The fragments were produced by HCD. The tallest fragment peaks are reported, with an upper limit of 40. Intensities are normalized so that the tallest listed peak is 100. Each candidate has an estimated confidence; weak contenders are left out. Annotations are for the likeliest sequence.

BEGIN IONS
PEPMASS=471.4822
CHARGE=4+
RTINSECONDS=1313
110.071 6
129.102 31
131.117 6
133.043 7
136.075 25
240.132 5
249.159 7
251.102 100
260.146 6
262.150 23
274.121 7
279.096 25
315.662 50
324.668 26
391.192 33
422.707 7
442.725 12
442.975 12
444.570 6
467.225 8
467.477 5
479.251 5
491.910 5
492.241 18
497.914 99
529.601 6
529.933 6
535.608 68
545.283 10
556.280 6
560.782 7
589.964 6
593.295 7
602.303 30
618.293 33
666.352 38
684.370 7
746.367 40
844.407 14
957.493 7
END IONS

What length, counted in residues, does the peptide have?
Length: 15 residues.

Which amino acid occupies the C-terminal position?
Arginine [R].

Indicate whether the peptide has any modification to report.
Yes. What should be reported: carbamidomethylation on C4.

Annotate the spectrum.
m/z 262.15: y2
m/z 391.19: y3
m/z 260.15: y4²⁺
m/z 324.67: y5²⁺
m/z 545.28: y9²⁺
m/z 602.30: y10²⁺
m/z 666.35: y11²⁺
m/z 444.57: y11³⁺
m/z 746.37: y12²⁺
m/z 497.91: y12³⁺
m/z 535.61: y13³⁺
m/z 589.96: y14³⁺
m/z 442.73: y14⁴⁺
m/z 279.10: b2
m/z 560.78: b9²⁺
m/z 618.29: b10²⁺
m/z 315.66: y5-H2O²⁺
m/z 593.30: y10-H2O²⁺
m/z 251.10: a2
m/z 467.23: precursor-NH3⁴⁺
m/z 274.12: IC[Carbamidomethyl] internal
m/z 133.04: imm. C(cam)
m/z 136.08: imm. Y
m/z 442.98: y14⁴⁺+i
m/z 467.48: precursor-NH3⁴⁺+i

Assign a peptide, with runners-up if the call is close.
DYIC[Carbamidomethyl]KNGRLDEKESR
Assignment confidence: secure
Other possibilities: -